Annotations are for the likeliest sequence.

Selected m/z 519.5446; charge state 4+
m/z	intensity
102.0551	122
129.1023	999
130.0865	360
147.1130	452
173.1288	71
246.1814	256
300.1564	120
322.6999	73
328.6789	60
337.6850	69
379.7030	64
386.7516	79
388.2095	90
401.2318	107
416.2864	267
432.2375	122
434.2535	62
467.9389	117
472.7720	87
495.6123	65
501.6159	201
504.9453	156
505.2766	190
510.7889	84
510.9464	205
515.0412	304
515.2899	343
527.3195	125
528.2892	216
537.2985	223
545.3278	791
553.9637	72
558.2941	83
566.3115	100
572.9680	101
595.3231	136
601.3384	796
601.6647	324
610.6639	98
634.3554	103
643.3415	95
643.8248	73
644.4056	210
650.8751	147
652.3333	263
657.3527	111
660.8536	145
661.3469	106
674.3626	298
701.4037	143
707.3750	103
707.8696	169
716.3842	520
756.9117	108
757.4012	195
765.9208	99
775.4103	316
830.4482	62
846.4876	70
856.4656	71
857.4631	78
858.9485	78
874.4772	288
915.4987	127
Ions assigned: 147.1130 [y1], 246.1814 [y2], 416.2864 [y4], 644.4056 [y6], 322.6999 [y6(2+)], 386.7516 [y7(2+)], 472.7720 [y9(2+)], 537.2985 [y10(2+)], 601.3384 [y11(2+)], 401.2318 [y11(3+)], 650.8751 [y12(2+)], 434.2535 [y12(3+)], 701.4037 [y13(2+)], 467.9389 [y13(3+)], 432.2375 [b3], 545.3278 [b4], 674.3626 [b5], 337.6850 [b5(2+)], 775.4103 [b6], 388.2095 [b6(2+)], 874.4772 [b7], 566.3115 [b9(2+)], 652.3333 [b11(2+)], 716.3842 [b12(2+)], 765.9208 [b13(2+)], 510.9464 [b13(3+)], 830.4482 [b14(2+)], 553.9637 [b14(3+)], 858.9485 [b15(2+)], 572.9680 [b15(3+)], 915.4987 [b16(2+)], 610.6639 [b16(3+)], 129.1023 [y1-H2O], 130.0865 [y1-NH3], 527.3195 [y5-H2O], 528.2892 [b4-NH3], 328.6789 [b5-H2O(2+)], 757.4012 [b6-H2O], 856.4656 [b7-H2O], 857.4631 [b7-NH3], 643.3415 [b11-H2O(2+)], 643.8248 [b11-NH3(2+)], 707.3750 [b12-H2O(2+)], 707.8696 [b12-NH3(2+)], 756.9117 [b13-H2O(2+)], 846.4876 [a7], 515.0412 [prec-H2O(4+)], 515.2899 [prec-NH3(4+)], 300.1564 [EGI internal], 102.0551 [immonium E]
Sequence: QRFLETVKEGDKVEGIVK, 0.50 / QRFLETVKEGDKVEGLVK, 0.50

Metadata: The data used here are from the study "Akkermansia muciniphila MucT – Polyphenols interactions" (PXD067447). The analysed material came from Akkermansia muciniphila ATCC BAA-835. Conditions of this sample: strain: MucT (ATCC BAA-835); material: cells; medium: basal medium; treatment: vehicle control; time: 21 h. The proteins were cleaved with trypsin. Fragment spectra were generated by HCD and measured on Orbitrap Exploris 480.